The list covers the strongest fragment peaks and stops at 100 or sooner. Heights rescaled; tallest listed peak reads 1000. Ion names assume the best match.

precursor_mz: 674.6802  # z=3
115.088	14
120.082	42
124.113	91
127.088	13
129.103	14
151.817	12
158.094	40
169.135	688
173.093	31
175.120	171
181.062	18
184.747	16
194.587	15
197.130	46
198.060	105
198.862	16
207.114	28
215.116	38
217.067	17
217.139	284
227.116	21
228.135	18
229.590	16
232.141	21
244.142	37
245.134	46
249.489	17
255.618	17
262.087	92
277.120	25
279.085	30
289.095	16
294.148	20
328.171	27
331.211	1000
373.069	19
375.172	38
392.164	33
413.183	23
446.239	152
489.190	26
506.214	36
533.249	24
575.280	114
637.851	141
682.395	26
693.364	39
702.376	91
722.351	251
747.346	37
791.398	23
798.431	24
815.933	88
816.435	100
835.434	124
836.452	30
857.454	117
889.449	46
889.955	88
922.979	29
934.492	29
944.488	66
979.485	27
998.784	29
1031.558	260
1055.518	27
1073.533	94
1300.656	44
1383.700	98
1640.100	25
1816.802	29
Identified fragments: {"175.120": "y1 +R", "232.141": "y2 +G", "331.211": "y3 +V", "446.239": "y4 +D", "575.280": "y5 +E", "722.351": "y6 +F", "835.434": "y7 +I", "934.492": "y8 +V", "1031.558": "y9 +P", "637.851": "y11^2+ +SR", "702.376": "y12^2+ +E", "815.933": "y14^2+ +NL", "889.449": "y15^2+ +M(ox)", "245.134": "b2 +LM", "392.164": "b3 +M(ox)", "506.214": "b4 +N", "158.094": "y1-17", "215.116": "y2-17", "693.364": "y12-18^2+", "857.454": "y15-64^2+", "328.171": "b3-64", "489.190": "b4-17", "217.139": "a2", "169.135": "int(PV-28)", "197.130": "int(PV)", "228.135": "int(NL)", "244.142": "int(SR)", "262.087": "int(M(ox)N)", "277.120": "int(FE)", "279.085": "int(MM(ox))", "375.172": "int(M(ox)NL)", "120.082": "immonium F", "816.435": "y14^2+ M+1", "889.955": "y15^2+ M+1"}
Ranked matches:
  LMM(ox)NLESRPVIFEDVGR [0.99]
Mods: oxidation on M3; Elemental formula: C87H144N24O27S2; Precursor mass error: +5.6 ppm; Share of listed intensity explained: 79%; Cleavages seen: 14 of 16; Observed mass: 2021.019 Da

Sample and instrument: Biological source: Homo sapiens. Fragment ions were generated by HCD.